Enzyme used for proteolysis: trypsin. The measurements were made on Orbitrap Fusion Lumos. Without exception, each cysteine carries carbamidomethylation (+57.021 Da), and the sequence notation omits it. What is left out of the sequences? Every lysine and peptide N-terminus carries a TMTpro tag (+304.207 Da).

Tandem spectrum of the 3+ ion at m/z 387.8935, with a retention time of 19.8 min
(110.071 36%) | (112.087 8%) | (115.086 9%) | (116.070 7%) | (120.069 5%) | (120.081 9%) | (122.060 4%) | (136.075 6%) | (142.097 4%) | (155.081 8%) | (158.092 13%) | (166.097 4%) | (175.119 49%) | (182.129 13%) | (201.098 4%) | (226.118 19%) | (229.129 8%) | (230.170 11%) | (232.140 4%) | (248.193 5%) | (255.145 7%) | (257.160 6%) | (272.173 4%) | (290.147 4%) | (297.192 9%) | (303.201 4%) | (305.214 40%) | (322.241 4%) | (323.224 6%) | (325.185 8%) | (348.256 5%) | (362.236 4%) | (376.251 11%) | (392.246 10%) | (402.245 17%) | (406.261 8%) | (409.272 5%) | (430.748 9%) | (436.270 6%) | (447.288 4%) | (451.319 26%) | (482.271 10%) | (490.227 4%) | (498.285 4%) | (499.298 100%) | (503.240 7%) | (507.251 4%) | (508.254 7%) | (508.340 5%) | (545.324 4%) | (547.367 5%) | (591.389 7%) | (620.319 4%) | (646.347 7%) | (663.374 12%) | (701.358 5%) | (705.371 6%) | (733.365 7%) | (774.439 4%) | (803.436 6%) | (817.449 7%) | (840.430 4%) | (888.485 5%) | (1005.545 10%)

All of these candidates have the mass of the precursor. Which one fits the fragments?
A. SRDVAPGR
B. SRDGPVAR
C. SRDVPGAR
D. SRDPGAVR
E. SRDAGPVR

Candidate D, SRDPGAVR. b and y ions with a match: 5 for A, 5 for B, 4 for C, 7 for D and 5 for E.

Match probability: 99%
Fragment matches:
mz,ion
499.298,y5
175.119,y1
305.214,tag ion
226.118,PGA internal
402.245,y4
158.092,y1-NH3
663.374,b3
482.271,y5-NH3
392.246,b1
112.087,imm(R-NH3)
325.185,PGAV internal
646.347,b3-NH3
817.449,b5
257.160,y2-NH3
888.485,b6